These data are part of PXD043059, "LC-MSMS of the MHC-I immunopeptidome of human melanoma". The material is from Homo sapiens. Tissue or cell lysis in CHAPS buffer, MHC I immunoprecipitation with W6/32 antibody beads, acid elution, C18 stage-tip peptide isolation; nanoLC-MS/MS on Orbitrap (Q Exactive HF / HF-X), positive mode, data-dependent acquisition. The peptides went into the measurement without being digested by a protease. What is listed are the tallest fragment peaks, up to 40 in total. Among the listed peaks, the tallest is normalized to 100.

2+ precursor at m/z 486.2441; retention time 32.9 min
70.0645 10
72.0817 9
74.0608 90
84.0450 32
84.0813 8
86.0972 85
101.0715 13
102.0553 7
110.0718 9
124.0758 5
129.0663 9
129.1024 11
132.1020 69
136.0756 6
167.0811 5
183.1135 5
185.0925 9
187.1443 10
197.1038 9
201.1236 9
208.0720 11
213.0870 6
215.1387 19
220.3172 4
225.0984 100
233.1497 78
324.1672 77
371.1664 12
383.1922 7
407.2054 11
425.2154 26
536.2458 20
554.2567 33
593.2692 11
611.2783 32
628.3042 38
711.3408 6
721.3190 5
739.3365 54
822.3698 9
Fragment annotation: [(132.1020, "y1+"), (233.1497, "y2+"), (225.0984, "b2+"), (324.1672, "b3+"), (425.2154, "b4+"), (554.2567, "b5+"), (611.2783, "b6+"), (739.3365, "b7+"), (215.1387, "y2-H2O+"), (407.2054, "b4-H2O+"), (536.2458, "b5-H2O+"), (593.2692, "b6-H2O+"), (822.3698, "b8-H2O+"), (197.1038, "a2+"), (711.3408, "a7+"), (183.1135, "internal-VT-H2O"), (201.1236, "internal-VT"), (72.0817, "immonium V"), (74.0608, "immonium T"), (84.0450, "immonium E-H2O"), (86.0972, "immonium L/I"), (101.0715, "immonium Q"), (102.0553, "immonium E"), (110.0718, "immonium H")]
Proposed peptide: SHVTEGQTL
Probability correct: 99%
Runners-up: none
PTMs: none
Mass error: +1.7 ppm
Matched intensity: 84%
Cleavages seen: 7 of 8
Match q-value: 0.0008
Measured neutral mass: 970.474 Da